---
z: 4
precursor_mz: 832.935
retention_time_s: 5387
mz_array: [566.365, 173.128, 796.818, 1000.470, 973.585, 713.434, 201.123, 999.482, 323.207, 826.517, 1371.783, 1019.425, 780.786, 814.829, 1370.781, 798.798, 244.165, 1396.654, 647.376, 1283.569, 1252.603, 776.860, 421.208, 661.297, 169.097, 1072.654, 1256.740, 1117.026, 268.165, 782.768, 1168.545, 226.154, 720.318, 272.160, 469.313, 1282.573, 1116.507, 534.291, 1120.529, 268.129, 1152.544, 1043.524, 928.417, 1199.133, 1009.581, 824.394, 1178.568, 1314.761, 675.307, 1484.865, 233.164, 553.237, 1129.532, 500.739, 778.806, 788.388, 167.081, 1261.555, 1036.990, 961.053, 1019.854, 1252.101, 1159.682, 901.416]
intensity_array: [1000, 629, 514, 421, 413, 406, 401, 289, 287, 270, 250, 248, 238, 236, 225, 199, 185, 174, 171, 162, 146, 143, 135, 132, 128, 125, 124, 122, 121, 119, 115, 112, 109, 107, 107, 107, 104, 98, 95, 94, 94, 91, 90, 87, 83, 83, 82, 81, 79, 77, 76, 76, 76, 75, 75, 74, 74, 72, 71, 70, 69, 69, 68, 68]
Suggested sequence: TVAPSTC[Carbamidomethyl]SKPTC[Carbamidomethyl]PPPELLGGPSVFIFPPKPK with a sodium ion in place of a proton (+21.982 Da) (unlocalised) 0.40
Measured neutral mass: 3327.711 Da
Peak assignments:
internal AP: 169.097
a2: 173.128
b2: 201.123
y2-H2O: 226.154
y2: 244.165
internal VAP: 268.165
b3: 272.160
internal PPK: 323.207
y4: 469.313
y5: 566.365
internal PSTC[Carbamidomethyl]SK: 661.297
y6: 713.434
y7: 826.517
y8: 973.585
b19-H2O^2: 999.482
y28^3: 1019.854
b20^2: 1036.990
y29^3: 1043.524
y9: 1072.654
b22-NH3^2: 1120.529
y10: 1159.682
b23^2: 1178.568
y22^2: 1199.133
b24^2: 1252.101
b24^2 M+1: 1252.603
y11: 1256.740
y13: 1370.781
y13 M+1: 1371.783

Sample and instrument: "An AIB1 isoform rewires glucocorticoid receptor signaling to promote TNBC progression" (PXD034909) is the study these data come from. Sample: Homo sapiens. Recorded for this sample: strain: HEK-293T; material: cells; genotype: transient overexpression of murine AIB1 exon 5 skipped isoform (AIB1∆5); time: 24 h after transfection; treatment: pull-down with anti-AIB1 antibody; extract: AIB1 immunoprecipitate. The digest was prepared with trypsin. The fragmentation method was HCD, and the measurements were made on Orbitrap Fusion Lumos.